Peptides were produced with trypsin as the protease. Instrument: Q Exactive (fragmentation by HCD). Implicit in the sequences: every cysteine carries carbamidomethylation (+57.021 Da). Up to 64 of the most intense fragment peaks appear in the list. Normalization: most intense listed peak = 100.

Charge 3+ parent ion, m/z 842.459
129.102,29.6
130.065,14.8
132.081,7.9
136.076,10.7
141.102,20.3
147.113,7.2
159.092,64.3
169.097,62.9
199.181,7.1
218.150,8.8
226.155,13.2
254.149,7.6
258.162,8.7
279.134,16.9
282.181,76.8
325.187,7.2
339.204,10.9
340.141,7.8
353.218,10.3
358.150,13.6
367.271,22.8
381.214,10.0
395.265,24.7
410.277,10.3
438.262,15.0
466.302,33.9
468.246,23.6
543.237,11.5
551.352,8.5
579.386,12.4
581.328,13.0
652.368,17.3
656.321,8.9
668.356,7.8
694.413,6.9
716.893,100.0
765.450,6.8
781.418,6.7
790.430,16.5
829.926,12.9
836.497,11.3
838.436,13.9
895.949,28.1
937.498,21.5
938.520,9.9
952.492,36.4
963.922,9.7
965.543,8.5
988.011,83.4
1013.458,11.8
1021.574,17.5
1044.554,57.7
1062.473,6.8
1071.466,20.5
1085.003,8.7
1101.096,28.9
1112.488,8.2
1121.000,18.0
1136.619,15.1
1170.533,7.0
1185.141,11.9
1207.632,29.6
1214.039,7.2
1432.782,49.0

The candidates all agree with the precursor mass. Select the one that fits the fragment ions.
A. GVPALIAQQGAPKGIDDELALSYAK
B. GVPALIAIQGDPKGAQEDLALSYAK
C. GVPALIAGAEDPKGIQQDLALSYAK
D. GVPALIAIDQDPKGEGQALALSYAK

The answer is D. Count the b and y ions that match: 17 for A, 18 for B, 17 for C and 24 for D.

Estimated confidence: 0.99
Fragment assignments: 129.10: a2; 136.08: Imm-Y; 141.10: int PA-CO; 147.11: y1; 169.10: int PA; 218.15: y2; 226.16: a3; 254.15: b3; 282.18: int PAL; 325.19: b4; 381.21: y3; 395.27: int PALI; 466.30: int PALIA; 468.25: y4; 551.35: b6; 579.39: int PALIAI; 581.33: y5; 652.37: y6; 716.89: y14^2+; 765.45: y7; 781.42: b16^2+; 790.43: y23^3+; 829.93: y16-NH3^2+; 838.44: y16^2+; 895.95: y17^2+; 937.50: b19^2+; 952.49: y18^2+; 988.01: y19^2+; 1021.57: y10; 1044.55: y20^2+; 1101.10: y21^2+; 1136.62: y22^2+; 1185.14: y23^2+; 1207.63: y12; 1432.78: y14